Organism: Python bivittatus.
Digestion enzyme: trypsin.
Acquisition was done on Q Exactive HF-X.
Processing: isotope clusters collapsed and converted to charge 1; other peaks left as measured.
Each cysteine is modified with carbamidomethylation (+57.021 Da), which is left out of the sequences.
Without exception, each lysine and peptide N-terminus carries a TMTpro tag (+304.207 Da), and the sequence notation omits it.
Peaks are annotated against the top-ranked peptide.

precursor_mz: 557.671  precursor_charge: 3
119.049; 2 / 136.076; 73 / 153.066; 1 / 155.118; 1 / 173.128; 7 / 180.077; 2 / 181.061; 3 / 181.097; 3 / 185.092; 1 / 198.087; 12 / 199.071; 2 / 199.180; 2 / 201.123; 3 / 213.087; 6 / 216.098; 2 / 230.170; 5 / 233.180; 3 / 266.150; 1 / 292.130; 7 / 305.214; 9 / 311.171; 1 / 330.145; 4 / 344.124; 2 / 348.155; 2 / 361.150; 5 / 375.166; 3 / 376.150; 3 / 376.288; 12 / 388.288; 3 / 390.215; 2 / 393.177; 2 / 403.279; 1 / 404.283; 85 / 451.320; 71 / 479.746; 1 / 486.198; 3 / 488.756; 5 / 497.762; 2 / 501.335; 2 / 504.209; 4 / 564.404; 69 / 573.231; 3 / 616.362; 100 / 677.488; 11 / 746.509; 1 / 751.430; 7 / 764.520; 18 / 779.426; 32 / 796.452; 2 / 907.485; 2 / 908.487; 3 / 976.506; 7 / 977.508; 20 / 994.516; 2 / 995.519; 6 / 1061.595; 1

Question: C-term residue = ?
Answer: K, lysine.

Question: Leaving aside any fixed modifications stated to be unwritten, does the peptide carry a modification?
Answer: The answer is no.

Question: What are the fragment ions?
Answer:
y1	451.320
y2	564.404
y3	677.488
y4	764.520
b1	404.283
b2	501.335
b3	616.362
b4	779.426
b5	907.485
b6	994.516
y4-H2O	746.509
b6-H2O	976.506
a1	376.288
a4	751.430
int. SL-CO	173.128
int. PD-CO	185.092
int. QS-H2O	198.087
int. SL	201.123
int. PD	213.087
int. QS	216.098
int. YQ	292.130
int. PDY	376.150
int. PDYQ	504.209
Imm-Y	136.076
cleaved tag	305.214

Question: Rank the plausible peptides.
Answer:
  VPDYQSLLK (prob. 99%)